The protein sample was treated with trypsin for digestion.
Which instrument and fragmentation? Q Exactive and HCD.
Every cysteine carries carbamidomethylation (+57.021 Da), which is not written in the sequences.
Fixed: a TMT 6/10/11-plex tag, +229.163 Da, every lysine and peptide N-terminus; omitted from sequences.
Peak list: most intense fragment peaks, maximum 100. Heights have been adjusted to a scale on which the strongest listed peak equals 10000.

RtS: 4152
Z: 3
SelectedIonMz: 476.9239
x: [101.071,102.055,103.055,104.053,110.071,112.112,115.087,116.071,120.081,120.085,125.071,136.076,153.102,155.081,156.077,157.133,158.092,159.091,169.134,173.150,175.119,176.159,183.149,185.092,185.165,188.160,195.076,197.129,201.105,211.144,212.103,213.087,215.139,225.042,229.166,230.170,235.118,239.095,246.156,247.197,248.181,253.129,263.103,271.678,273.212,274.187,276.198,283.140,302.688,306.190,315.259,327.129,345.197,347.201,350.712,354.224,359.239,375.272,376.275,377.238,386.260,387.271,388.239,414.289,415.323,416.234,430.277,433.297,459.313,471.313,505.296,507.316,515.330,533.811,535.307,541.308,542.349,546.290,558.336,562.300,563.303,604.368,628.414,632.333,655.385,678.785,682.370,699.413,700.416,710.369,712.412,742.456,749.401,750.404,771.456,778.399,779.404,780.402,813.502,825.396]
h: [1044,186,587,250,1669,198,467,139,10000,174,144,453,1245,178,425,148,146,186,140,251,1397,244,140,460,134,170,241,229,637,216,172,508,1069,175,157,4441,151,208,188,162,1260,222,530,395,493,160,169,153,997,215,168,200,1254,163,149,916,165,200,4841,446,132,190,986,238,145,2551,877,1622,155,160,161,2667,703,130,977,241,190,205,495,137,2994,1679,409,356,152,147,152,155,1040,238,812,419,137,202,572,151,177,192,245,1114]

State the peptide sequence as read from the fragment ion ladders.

Charge 3+ and m/z 476.9239 put the neutral mass of the precursor at 1427.750 Da.

y ions read from the C-terminal end; the starting point is water plus a proton (19.018):
y1 376.275: +357.257 = K(+229.16)
y2 507.316: +131.041 = M
y3 604.368: +97.052 = P
Between the last y ion and the whole peptide (MH+): 824.39 = an open gap

Beginning at a proton (1.007), read the b ions from the N-terminus:
b1 345.197: +344.190 = D with the terminal +229.16
b2 416.234: +71.037 = A
b3 563.303: +147.069 = F
b4 710.369: +147.066 = F
b5 825.396: +115.027 = D
Difference between MH+ less water and the last b ion: 585.35 = an open gap

Matched peptide: DAFFDPMK. Calculated mass: 1427.752 Da.

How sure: high, 99%
Peaks accounted for: 104.053 is Imm-M | 120.081 is Imm-F | 185.092 is int DP-CO | 213.087 is int DP | 230.170 is whole tag | 263.103 is int FD | 302.688 is y3²⁺ | 345.197 is b1 | 376.275 is y1 | 388.239 is a2 | 416.234 is b2 | 507.316 is y2 | 535.307 is a3 | 563.303 is b3 | 604.368 is y3 | 682.370 is a4 | 710.369 is b4 | 825.396 is b5